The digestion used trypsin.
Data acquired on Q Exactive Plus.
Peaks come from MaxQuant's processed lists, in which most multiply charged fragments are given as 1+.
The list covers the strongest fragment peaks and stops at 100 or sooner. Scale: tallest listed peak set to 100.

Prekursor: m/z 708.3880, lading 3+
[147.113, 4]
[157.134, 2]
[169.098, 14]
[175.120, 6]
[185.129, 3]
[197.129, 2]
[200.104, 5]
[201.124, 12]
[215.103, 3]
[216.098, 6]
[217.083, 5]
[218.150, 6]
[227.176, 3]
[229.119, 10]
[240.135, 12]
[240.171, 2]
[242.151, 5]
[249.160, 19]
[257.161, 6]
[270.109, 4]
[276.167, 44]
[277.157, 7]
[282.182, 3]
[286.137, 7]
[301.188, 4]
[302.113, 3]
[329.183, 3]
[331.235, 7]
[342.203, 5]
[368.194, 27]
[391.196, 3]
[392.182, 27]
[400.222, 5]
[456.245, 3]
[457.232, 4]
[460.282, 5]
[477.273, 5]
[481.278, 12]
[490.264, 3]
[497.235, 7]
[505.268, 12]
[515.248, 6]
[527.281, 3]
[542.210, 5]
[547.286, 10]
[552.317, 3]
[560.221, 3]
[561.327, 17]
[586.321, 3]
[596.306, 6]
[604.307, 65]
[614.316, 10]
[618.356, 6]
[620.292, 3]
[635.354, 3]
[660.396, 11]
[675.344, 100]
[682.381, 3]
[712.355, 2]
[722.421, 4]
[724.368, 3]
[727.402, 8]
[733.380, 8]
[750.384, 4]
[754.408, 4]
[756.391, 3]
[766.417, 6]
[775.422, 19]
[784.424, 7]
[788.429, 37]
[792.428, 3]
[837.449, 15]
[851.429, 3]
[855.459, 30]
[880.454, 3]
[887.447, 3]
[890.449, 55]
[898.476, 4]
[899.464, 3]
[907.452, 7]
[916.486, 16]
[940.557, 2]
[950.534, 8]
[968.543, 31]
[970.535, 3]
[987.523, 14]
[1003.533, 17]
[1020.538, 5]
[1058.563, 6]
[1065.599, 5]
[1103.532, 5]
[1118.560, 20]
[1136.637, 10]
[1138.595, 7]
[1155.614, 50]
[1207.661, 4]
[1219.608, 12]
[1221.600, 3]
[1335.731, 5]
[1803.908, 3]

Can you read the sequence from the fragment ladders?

Precursor at m/z 708.3880 and 3+, hence neutral mass 2122.142 Da.

y series, read from the C-terminus, beginning at water plus a proton (19.018):
y1 175.120: +156.102 = R
y2 276.167: +101.047 = T
y3 391.196: +115.029 = D
y4 490.264: +99.068 = V
y5 547.286: +57.022 = G
y6 604.307: +57.021 = G
y7 675.344: +71.037 = A
y8 788.429: +113.085 = L/I
y9 916.486: +128.057 = Q
y10 987.523: +71.037 = A
y11 1058.563: +71.040 = A
y12 1155.614: +97.051 = P
Between the last y ion and the whole peptide (MH+): 967.54 = a gap of unknown composition

For the b series, read from the N-terminus and start from a proton (1.007):
b? 216.098: +215.091 = a gap that could be N + T, or Q + S
b? 329.183: +113.085 = L/I
b? 400.222: +71.039 = A
b? 515.248: +115.026 = D
b? 614.316: +99.068 = V
b? 727.402: +113.086 = L/I
b? 784.424: +57.022 = G
b? 855.459: +71.035 = A
b? 968.543: +113.084 = L/I
b? 1065.599: +97.056 = P
b? 1136.637: +71.038 = A
b? 1207.661: +71.024 = A
b? 1335.731: +128.070 = Q

Sequence with mass gaps: <215.091>LADVLGALPAAQLAGGVDTR. Any L could be I.

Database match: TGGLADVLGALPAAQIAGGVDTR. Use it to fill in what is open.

215.091 = TGG (calculated 215.091)
The peptide's calculated mass is 2122.138 Da.

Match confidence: 99%
Fragment annotation: 675.344 (y(7)) | 604.307 (y(6)) | 1155.614 (y(12)) | 276.167 (y(2)) | 788.429 (y(8)) | 968.543 (b(11)) | 855.459 (b(10)) | 368.194 (int(PAAQ)) | 916.486 (y(9)) | 837.449 (b(10)-H2O) | 169.098 (int(PA)) | 987.523 (y(10)) | 481.278 (int(PAAQI)) | 240.135 (int(PAA)) | 547.286 (y(5)) | 1136.637 (b(13)) | 614.316 (b(7)) | 950.534 (b(11)-H2O) | 727.402 (b(8)) | 497.235 (b(6)-H2O) | 784.424 (b(9)) | 1138.595 (y(12)-NH3) | 175.120 (y(1)) | 596.306 (b(7)-H2O) | 1058.563 (y(11)) | 766.417 (b(9)-H2O) | 515.248 (b(6)) | 216.098 (b(3)) | 1065.599 (b(12)) | 1335.731 (b(15)) | 200.104 (int(AQ)) | 242.151 (int(QI)) | 217.083 (int(DT)) | 400.222 (b(5)) | 898.476 (y(9)-H2O) | 1207.661 (b(14)) | 301.188 (a(4)) | 282.182 (int(ALP)) | 899.464 (y(9)-NH3) | 391.196 (y(3)) | 215.103 (int(DV)) | 586.321 (a(7)) | 552.317 (int(PAAQIA)) | 185.129 (int(LA)) | 490.264 (y(4)) | 329.183 (b(4)) | 157.134 (int(LA-CO))